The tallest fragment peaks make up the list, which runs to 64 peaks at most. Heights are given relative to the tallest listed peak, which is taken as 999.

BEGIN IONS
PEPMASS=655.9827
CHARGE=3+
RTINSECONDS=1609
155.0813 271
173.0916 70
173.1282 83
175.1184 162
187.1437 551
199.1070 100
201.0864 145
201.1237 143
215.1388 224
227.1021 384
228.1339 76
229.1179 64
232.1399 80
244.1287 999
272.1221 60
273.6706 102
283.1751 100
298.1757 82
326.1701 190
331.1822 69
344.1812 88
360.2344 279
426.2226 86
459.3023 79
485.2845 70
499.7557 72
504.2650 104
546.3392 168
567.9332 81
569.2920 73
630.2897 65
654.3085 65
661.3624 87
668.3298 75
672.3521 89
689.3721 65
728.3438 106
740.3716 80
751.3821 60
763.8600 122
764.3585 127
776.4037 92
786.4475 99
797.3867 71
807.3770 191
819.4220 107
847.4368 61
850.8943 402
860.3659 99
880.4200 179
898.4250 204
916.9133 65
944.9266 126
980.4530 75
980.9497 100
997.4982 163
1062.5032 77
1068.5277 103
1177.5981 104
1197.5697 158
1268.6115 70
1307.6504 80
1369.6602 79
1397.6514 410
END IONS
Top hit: LDRPADETVAEAEPEVPGA
ID confidence: 99%
Alternative assignments: none close
Molecular formula: C83H132N22O33 | Calculated monoisotopic mass: 1964.9327 Da | Matched intensity: 33% | Bond coverage: 9 of 18
Ions assigned: y3 244.1287; b13 1397.6514; b8 898.4250; internal PEV 326.1701; b8-H2O 880.4200; b9 997.4982; b11 1197.5697; a2 201.1237; b10 1068.5277; a13 1369.6602; b6 668.3298; y6 569.2920; b12 1268.6115; b2 229.1179; internal AEA 272.1221

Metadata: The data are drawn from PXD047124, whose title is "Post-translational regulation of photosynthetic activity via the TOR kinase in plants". Species of origin: Nicotiana benthamiana. Agroinfiltrated leaves; biotin-labelled proteins enriched on streptavidin beads, or GFP-fusions immunoprecipitated with anti-GFP nanobody beads; on-bead or S-trap trypsin digestion; C18 nanoLC, Q Exactive Plus positive mode, top-10 DDA. Sample conditions: material: leaf; treatment: vehicle (DMSO). The protease here was trypsin. MS/MS fragmentation: HCD.